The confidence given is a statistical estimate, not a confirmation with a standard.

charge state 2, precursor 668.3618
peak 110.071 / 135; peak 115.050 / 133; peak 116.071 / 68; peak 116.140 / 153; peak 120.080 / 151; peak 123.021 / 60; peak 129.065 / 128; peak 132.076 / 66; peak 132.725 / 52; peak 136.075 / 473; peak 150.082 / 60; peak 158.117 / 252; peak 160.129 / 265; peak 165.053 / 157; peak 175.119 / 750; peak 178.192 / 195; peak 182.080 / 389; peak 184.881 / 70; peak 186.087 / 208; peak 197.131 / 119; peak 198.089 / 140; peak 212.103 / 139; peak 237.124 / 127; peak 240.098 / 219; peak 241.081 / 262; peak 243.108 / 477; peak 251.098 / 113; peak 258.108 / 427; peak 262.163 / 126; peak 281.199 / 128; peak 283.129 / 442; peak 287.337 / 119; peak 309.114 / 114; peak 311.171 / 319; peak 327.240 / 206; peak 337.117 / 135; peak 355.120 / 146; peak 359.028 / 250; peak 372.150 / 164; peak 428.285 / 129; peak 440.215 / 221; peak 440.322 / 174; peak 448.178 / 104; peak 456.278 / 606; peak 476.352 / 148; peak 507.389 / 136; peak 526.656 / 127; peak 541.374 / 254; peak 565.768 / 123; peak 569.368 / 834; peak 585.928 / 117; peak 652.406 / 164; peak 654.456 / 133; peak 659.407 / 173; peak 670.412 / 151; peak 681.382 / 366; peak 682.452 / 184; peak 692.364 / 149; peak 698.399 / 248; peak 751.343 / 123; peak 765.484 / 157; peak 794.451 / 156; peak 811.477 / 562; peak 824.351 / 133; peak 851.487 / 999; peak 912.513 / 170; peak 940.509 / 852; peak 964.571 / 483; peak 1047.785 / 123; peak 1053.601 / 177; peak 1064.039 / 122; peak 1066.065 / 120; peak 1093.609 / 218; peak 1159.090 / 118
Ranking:
* GGQELGLK(me2)EITY - 90%
Molecular formula: C60H98N14O20
Theoretical neutral mass: 1334.7082 Da
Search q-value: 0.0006
Organism: Mus musculus
Neutral mass: 1334.709 Da
Order not fixed by the main ion series: G6-L7, K8-E9
Fragment assignments: {"182.08": "y1", "283.13": "y2", "681.38": "y5", "851.49": "y7", "964.57": "y8", "1093.61": "y9", "115.05": "b2", "243.11": "b3", "372.15": "b4", "940.51": "b9", "1053.60": "b10", "355.12": "b4-NH3", "912.51": "a9", "327.24": "GLK(me2) internal", "440.32": "LGLK(me2) internal", "456.28": "GLK(me2)E internal", "136.08": "Y immonium"}

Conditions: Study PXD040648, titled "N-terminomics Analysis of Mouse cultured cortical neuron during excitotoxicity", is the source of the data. The sample is from Mus musculus. The sample: strain: C57BL/6; material: primary cortical neurons (embryonic, 7 days in vitro); medium: neurobasal medium with B27; extract: N-terminal peptide enrichment (TAILS); fraction: fraction 1. Protease used: trypsin. Fragmentation by HCD; spectra measured on LTQ Orbitrap.